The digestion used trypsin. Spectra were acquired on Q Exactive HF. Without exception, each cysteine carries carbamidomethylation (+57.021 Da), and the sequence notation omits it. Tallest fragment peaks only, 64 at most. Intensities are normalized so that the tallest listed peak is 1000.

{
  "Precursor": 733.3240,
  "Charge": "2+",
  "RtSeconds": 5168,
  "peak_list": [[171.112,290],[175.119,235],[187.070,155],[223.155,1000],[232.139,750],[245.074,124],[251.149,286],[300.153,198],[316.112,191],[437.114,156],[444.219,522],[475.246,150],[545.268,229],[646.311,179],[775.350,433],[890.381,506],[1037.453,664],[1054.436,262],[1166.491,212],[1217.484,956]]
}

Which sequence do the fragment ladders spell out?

Precursor m/z = 733.3240, charge = 2+, neutral mass = 1464.633 Da.

y ladder (C-terminus first), start = water + proton (19.018):
y1 175.119: +156.101 = R
y2 232.139: +57.020 = G
y4 444.219: +212.080 = a gap that fits D + P (order open)
y5 545.268: +101.049 = T
y6 646.311: +101.043 = T
y7 775.350: +129.039 = E
y8 890.381: +115.031 = D
y9 1037.453: +147.072 = F
y10 1166.491: +129.038 = E
Gap between the last y ion and the whole peptide (MH+): 299.15 = a gap that fits L/I + W (order open)

Series: b; read from: N-terminus; start: a proton (1.007):
b2 171.112: +170.105 = a gap that fits A + V, or G + L/I (order open)
b3 300.153: +129.041 = E

That gives <170.105>EEFDETT<212.080>GR; these steps do not settle the rest.

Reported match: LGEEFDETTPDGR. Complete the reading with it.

The gap of 170.105 is LG, calculated 170.106.
The gap of 212.080 is PD, calculated 212.080.
Its calculated mass is 1464.637 Da, and the precursor gives 1464.633.

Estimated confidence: confident
Marked peaks: b2 171.112; y1 175.119; internal GE 187.070; y2 232.139; internal DE 245.074; b3 300.153; internal GEE 316.112; y4 444.219; y5 545.268; y6 646.311; y7 775.350; y8 890.381; y9 1037.453; y10 1166.491